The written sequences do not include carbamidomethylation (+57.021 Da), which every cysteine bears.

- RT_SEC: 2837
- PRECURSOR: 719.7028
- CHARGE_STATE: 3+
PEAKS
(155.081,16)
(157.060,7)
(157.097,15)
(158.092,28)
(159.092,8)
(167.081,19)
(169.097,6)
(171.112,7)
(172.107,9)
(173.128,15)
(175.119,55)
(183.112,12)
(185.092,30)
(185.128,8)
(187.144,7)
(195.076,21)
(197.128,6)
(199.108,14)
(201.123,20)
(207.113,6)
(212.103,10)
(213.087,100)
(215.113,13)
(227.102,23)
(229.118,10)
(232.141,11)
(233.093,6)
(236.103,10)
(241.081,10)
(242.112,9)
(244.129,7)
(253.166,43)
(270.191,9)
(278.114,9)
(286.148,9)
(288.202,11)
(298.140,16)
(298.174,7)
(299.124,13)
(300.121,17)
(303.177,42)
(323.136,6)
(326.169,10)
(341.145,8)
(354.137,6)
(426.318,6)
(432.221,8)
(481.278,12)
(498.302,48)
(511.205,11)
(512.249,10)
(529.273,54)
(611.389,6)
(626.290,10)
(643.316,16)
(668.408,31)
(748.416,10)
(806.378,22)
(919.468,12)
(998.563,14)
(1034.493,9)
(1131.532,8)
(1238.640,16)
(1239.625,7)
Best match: LRLN[+0.9840]IGPSSSPDIYNPEAGR
How sure: high
Modifications: deamidation on N4; Elemental formula: C93H149N27O32; Calculated monoisotopic mass: 2156.0862 Da; Error: +0.2 ppm; Explained intensity: 78%; Backbone bonds with an ion: 14 of 19
Fragment annotation: 155.08 is GP internal | 157.10 is PS-28 internal | 158.09 is y1-17 | 167.08 is PS-18 internal | 171.11 is IG internal | 175.12 is y1 | 185.09 is PS internal | 199.11 is PE-28 internal | 201.12 is LN[+0.9840]-28 internal | 212.10 is NP internal | 213.09 is PD internal | 215.11 is y2-17 | 227.10 is PE internal | 229.12 is LN[+0.9840] internal | 232.14 is y2 | 242.11 is GPS internal | 253.17 is b2-17 | 270.19 is b2 | 278.11 is YN internal | 286.15 is y3-17 | 298.14 is PEA internal | 300.12 is SPD internal | 303.18 is y3 | 323.14 is NPE-18 internal | 326.17 is PDI internal | 341.15 is NPE internal | 432.22 is y4 | 481.28 is b4-17 | 498.30 is b4 | 512.25 is y5-17 | 529.27 is y5 | 611.39 is b5 | 626.29 is y6-17 | 643.32 is y6 | 668.41 is b6 | 806.38 is y7 | 919.47 is y8 | 1034.49 is y9 | 1131.53 is y10 | 1238.64 is b12

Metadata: Protease used: trypsin. Spectra were acquired by HCD fragmentation.